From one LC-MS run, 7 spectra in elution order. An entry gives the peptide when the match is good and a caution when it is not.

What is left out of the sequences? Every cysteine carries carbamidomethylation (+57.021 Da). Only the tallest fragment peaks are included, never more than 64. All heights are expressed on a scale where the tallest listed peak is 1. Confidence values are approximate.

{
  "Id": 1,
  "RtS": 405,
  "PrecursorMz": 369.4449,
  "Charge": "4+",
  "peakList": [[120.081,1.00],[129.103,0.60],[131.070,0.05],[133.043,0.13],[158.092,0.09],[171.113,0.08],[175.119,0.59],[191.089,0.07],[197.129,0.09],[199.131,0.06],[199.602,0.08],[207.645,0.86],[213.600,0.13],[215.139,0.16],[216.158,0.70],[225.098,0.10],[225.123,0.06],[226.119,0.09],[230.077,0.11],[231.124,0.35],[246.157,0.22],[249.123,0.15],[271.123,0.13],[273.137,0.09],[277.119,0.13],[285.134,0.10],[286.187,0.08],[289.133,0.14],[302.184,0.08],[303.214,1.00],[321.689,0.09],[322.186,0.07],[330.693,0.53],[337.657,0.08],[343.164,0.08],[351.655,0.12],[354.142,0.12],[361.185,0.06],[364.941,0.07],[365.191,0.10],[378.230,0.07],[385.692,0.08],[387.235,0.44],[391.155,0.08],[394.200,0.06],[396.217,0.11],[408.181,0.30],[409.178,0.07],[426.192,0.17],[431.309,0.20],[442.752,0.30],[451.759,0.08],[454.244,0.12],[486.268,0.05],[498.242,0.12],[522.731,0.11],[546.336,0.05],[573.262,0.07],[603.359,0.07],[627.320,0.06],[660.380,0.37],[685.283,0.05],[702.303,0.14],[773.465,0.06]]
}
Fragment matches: y1 +R (175.119) | y2 +A (246.157) | y3 +D (361.185) | y4 +H (498.242) | b2 +HS (225.098) | b3 +E (354.142) | y1-NH3 (158.092) | y8-NH3 2+ (454.244) | precursor-NH3 4+ (364.941) | precursor-NH3 4+ M+1 (365.191)
Top hit: HSEPVQGLKHDAR isolated at M+1, probability 65%

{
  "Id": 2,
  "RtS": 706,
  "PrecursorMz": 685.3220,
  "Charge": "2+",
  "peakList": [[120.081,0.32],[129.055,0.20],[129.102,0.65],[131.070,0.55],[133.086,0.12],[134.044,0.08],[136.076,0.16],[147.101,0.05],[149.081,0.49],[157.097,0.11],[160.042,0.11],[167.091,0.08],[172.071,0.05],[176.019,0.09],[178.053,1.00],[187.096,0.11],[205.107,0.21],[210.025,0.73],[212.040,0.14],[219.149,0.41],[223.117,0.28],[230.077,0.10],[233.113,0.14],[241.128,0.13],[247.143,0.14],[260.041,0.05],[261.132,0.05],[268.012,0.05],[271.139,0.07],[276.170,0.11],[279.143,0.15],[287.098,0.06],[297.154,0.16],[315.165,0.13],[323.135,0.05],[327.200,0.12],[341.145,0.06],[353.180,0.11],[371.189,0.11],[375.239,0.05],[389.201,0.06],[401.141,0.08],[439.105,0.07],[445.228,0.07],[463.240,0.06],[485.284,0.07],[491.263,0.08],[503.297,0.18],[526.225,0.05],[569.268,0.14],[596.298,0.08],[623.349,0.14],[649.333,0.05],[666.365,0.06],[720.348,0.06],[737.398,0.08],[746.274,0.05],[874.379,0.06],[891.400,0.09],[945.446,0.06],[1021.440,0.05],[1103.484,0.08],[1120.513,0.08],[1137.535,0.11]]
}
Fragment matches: y1 +D (134.044) | y2 +V (233.113) | b2 +VF (247.143) | b3 +K (375.239) | b4 +Q (503.297) | b5 +Y (666.365) | b6 +A (737.398) | b10 (1137.535) | b10 2+ (569.268) | b4-H2O (485.284) | b5-NH3 (649.333) | b10-NH3 (1120.513) | a2 (219.149) | internal NGV (271.139) | internal DNG (287.098) | internal NDNG (401.141) | internal KQYA (491.263) | imm F (120.081) | imm Y (136.076)
Top hit: VFKQYANDNGVD, probability 99%

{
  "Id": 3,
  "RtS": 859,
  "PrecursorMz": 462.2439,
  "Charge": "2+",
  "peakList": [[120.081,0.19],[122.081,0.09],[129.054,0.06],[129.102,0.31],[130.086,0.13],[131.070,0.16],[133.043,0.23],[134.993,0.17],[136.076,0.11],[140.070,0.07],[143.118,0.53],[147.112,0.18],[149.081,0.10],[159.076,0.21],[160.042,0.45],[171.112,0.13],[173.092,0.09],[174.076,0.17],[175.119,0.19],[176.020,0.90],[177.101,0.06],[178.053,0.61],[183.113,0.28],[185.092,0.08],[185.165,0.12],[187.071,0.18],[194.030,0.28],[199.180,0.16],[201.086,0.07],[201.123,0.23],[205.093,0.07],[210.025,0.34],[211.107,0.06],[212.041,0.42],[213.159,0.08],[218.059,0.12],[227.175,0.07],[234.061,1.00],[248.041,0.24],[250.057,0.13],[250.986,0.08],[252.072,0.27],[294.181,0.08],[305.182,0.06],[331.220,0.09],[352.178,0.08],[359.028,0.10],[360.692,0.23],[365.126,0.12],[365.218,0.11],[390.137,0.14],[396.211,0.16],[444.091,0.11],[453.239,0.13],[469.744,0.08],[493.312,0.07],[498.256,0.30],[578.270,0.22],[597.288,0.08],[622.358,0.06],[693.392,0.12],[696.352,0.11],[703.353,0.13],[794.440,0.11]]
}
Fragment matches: y1 +K (147.112) | y2 +F (294.181) | y3 +A (365.218) | y4 +K (493.312) | y5 +E (622.358) | y6 +A (693.392) | y7 +T (794.440) | y1-H2O (129.102) | y1-NH3 (130.086) | precursor-H2O 2+ (453.239) | imm F (120.081)
Top hit: ETAEKAFK, probability 90%

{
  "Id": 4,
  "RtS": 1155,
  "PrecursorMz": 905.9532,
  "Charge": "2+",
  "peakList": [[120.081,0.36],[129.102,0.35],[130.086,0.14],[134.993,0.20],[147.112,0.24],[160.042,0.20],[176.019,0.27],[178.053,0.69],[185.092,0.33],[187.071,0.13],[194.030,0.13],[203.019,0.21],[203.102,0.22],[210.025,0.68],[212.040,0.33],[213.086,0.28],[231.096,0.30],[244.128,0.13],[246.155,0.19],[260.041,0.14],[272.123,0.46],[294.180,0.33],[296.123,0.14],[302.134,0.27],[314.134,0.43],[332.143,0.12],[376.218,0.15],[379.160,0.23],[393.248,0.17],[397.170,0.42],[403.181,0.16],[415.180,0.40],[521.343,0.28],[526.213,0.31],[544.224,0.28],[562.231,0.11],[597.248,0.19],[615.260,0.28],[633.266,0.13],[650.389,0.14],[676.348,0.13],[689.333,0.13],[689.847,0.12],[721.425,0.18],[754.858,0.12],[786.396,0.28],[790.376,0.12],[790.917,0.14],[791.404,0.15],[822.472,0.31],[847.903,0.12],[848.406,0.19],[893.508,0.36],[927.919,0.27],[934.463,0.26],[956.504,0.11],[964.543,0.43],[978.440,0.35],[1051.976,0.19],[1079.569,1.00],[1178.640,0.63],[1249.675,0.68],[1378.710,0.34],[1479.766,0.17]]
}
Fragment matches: y1 +K (147.112) | y2 +F (294.180) | y3 +V (393.248) | y4 +K (521.343) | y5 +E (650.389) | y6 +A (721.425) | y7 +T (822.472) | y8 +A (893.508) | y9 +A (964.543) | y10 +D (1079.569) | y11 +V (1178.640) | y12 +A (1249.675) | y13 +E (1378.710) | y14 +T (1479.766) | y15 2+ +T (790.917) | b2 +ET (231.096) | b3 +T (332.143) | b5 +TE (562.231) | b6 +A (633.266) | y1-H2O (129.102) | y1-NH3 (130.086) | y3-NH3 (376.218) | b2-H2O (213.086) | b3-H2O (314.134) | b4-H2O (415.180) | b5-H2O (544.224) | b6-H2O (615.260) | a2 (203.102) | internal DA (187.071) | internal AAT (244.128) | internal TEA (302.134) | internal TTEA (403.181) | imm F (120.081)
Top hit: ETTTEAVDAATAEKVFK, probability 99%

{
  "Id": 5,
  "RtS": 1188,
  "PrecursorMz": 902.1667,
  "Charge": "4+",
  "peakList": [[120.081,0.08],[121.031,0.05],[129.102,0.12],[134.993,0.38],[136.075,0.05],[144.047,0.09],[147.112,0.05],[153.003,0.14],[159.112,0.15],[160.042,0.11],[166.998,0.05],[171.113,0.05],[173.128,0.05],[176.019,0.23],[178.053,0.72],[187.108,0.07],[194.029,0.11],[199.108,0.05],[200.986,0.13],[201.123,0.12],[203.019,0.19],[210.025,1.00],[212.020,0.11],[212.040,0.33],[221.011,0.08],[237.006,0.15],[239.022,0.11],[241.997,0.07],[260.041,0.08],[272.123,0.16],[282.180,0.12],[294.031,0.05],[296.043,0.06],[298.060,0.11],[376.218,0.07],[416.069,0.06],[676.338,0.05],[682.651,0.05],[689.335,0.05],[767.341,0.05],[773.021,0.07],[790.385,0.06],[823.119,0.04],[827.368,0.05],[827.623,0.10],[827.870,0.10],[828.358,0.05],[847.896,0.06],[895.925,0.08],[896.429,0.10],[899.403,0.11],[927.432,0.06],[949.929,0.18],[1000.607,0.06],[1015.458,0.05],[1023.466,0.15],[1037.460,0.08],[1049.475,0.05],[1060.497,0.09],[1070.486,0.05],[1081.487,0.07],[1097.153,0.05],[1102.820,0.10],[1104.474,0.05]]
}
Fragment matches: y1 +K (147.112) | y3 +TQ (376.218) | y5 +HY (676.338) | y6 +N (790.385) | y7 +H (927.432) | y11 2+ (689.335) | y26 3+ (1070.486) | y27 3+ +P (1102.820) | y27 4+ (827.368) | b2 +LS (201.123) | b9 (1060.497) | y1-H2O (129.102) | b3-H2O (282.180) | a2 (173.128) | imm F (120.081) | imm Y (136.075) | y27 4+ M+1 (827.623) | y27 4+ M+2 (827.870)
Top hit: LSVPTSEW[Dioxidation]QRGDVFTCSVM[Oxidation]HEALHNHYTQK, probability 30%

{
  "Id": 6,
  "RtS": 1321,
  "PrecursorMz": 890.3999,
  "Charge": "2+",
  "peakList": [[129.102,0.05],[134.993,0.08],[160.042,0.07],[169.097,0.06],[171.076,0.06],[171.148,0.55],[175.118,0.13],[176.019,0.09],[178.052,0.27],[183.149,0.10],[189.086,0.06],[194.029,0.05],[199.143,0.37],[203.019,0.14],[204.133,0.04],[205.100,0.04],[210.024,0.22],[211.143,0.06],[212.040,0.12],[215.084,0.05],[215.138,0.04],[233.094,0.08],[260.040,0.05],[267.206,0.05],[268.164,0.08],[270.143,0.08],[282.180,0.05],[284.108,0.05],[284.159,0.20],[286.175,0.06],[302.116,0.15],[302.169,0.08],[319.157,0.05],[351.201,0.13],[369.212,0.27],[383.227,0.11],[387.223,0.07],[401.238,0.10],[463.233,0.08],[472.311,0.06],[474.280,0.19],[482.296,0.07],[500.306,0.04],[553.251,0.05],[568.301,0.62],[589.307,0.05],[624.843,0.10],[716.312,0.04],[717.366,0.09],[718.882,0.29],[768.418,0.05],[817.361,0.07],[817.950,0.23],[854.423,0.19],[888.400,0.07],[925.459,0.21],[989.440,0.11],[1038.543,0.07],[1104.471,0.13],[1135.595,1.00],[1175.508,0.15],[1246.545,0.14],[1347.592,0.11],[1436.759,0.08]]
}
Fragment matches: none
Top hit: no peptide assigned

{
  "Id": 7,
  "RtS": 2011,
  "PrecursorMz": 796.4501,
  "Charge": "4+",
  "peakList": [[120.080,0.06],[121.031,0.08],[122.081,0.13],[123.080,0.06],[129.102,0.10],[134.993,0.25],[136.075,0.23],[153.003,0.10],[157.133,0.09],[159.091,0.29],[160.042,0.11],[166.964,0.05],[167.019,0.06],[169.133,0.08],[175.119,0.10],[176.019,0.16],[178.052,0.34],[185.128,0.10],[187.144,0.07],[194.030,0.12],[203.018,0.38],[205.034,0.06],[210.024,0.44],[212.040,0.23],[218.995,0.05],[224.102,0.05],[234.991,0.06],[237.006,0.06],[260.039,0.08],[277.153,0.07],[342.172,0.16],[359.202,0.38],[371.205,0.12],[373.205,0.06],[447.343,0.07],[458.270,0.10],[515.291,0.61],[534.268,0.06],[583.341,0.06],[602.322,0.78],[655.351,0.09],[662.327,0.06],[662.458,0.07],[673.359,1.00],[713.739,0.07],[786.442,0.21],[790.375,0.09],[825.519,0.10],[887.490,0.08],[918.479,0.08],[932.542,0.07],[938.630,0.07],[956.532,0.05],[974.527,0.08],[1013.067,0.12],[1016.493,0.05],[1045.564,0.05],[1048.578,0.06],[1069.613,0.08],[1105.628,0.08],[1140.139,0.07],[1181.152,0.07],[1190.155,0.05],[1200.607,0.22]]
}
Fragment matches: y1 +R (175.119) | y3 +PS (359.202) | y4 +V (458.270) | y5 +G (515.291) | y6 +S (602.322) | y7 +A (673.359) | y8 +L (786.442) | y9 +T (887.490) | y10 +S (974.527) | y11 +A (1045.564) | b2 +LA (185.128) | b3 +W (371.205) | y3-NH3 (342.172) | y7-H2O (655.351) | b21-NH3 2+ (1190.155) | a2 (157.133) | internal IY (277.153) | internal ASTL (373.205) | internal PPKLLI (662.458) | imm F (120.080) | imm Y (136.075) | imm W (159.091)
Top hit: LAWFQQKPGQPPKLLIYKASTLASGVPSR isolated at M+1, probability 60% or LAWFQQ[Deamidated]KPGQPPKLLIYKASTLASGVPSR, probability 10% or LAWFQ[Deamidated]QKPGQPPKLLIYKASTLASGVPSR, probability 10% or LAWFQQKPGQ[Deamidated]PPKLLIYKASTLASGVPSR, probability 10%
Deamidation and a 13C precursor both add about 1 Da.

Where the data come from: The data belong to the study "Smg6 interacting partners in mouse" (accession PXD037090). The sample comes from Mus musculus. Sample conditions: material: testis lysate; treatment: control immunoprecipitation with rabbit IgG. The protein sample was treated with trypsin for digestion. Measured on LTQ Orbitrap Elite (HCD).